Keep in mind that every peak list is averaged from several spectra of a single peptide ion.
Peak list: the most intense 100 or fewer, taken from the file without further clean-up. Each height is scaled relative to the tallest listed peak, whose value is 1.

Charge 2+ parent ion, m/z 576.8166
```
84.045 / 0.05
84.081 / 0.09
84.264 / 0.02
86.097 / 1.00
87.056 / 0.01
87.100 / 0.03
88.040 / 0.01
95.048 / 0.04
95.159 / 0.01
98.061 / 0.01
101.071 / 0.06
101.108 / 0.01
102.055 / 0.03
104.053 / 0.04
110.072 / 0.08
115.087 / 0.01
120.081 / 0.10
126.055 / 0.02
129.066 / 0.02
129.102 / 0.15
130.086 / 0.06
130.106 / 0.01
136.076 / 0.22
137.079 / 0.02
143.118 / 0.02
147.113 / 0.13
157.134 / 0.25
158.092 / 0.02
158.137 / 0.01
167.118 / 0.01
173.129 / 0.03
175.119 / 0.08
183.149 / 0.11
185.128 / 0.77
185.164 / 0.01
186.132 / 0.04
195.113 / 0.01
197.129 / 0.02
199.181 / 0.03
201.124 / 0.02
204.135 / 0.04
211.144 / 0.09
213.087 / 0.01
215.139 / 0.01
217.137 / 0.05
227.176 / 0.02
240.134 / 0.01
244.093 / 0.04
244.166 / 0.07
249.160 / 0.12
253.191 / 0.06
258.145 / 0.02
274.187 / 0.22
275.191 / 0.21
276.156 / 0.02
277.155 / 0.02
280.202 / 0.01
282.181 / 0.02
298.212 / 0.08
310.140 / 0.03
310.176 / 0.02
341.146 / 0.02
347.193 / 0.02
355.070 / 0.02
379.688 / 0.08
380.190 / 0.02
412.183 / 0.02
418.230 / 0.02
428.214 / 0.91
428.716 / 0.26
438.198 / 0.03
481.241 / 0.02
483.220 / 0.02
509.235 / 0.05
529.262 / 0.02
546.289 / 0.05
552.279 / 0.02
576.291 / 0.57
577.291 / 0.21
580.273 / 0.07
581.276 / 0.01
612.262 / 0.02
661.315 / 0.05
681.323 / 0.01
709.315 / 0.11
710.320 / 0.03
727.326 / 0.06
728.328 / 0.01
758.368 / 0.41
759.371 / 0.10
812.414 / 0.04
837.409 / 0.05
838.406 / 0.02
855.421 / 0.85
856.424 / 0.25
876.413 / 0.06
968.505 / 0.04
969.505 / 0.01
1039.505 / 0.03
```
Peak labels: {"147.113": "y1", "276.156": "y2", "347.193": "y3", "418.230": "y4", "546.289": "y5", "661.315": "y6", "758.368": "y7", "379.688": "y7 2+", "855.421": "y8", "428.214": "y8 2+", "968.505": "y9", "185.128": "b2", "298.212": "b3", "129.102": "y1-H2O", "130.086": "y1-NH3", "258.145": "y2-H2O", "529.262": "y5-NH3", "837.409": "y8-H2O", "167.118": "b2-H2O", "280.202": "b3-H2O", "157.134": "a2", "183.149": "internal-LP-CO", "195.113": "internal-PP", "211.144": "internal-LP", "213.087": "internal-PD", "244.093": "internal-DQ", "282.181": "internal-ALP", "310.140": "internal-PPD", "341.146": "internal-PDQ", "412.183": "internal-PDQA", "438.198": "internal-PPDQ", "483.220": "internal-PDQAA", "509.235": "internal-PPDQA", "580.273": "internal-PPDQAA", "612.262": "internal-PDQAAE", "84.045": "imm E-H2O", "84.081": "imm K-NH3", "86.097": "imm L/I", "88.040": "imm D", "101.071": "imm Q", "101.108": "imm K", "102.055": "imm E", "87.100": "imm L/I M+1", "130.106": "y1-H2O M+1", "158.137": "a2 M+1", "186.132": "b2 M+1", "380.190": "y7 2+ M+1", "428.716": "y8 2+ M+1", "581.276": "internal-PPDQAA M+1", "759.371": "y7 M+1", "838.406": "y8-H2O M+1", "856.424": "y8 M+1", "969.505": "y9 M+1"}
Candidate: LALPPDQAAEK [99%]
PTMs: none; Monoisotopic mass: 1151.6186 Da; Matched intensity: 70%; Bond coverage: 9 of 10; Residues whose order the peaks leave open: L1-A2

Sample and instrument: This sample is of Escherichia coli origin. Ions fragmented via HCD.